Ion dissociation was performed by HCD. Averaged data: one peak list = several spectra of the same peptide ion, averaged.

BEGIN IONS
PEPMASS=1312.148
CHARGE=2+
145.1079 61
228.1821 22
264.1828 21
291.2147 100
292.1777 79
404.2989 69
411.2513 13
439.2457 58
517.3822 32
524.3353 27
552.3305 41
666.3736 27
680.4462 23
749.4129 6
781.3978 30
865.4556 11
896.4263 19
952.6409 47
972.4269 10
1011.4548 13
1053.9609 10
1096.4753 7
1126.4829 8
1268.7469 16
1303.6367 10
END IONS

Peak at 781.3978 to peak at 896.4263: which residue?
Between the peaks lies a gap of 115.0285, matching aspartate (D), for which the residue mass is 115.0269.

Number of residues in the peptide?
Residues: 18.

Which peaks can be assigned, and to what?
tag ion = 145.11; a1 = 264.18; y1 = 291.21; b1 = 292.18; y2 = 404.30; a2 = 411.25; b2 = 439.25; y3 = 517.38; a3 = 524.34; b3 = 552.33; b4 = 666.37; y4 = 680.45; y10^2+ = 749.41; b5 = 781.40; b6 = 896.43; y5 = 952.64; b14^2+ = 972.43; b7 = 1011.45; b15^2+ = 1053.96; b8 = 1126.48; y8 = 1268.75; prec-17^2+ = 1303.64

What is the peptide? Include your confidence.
{"[+144.1021]-FFLNDDDDNDSNDK[+144.1021]YILK[+144.1021]": "99%"}

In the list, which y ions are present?
y1, y2, y3, y4, y5, y8 and y10.

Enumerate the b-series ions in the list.
b1, b2, b3, b4, b5, b6, b7, b8, b14 and b15.

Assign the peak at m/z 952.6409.
m/z 952.6409 corresponds to y5, i.e. the last 5 residues (KYILK), charge 1+.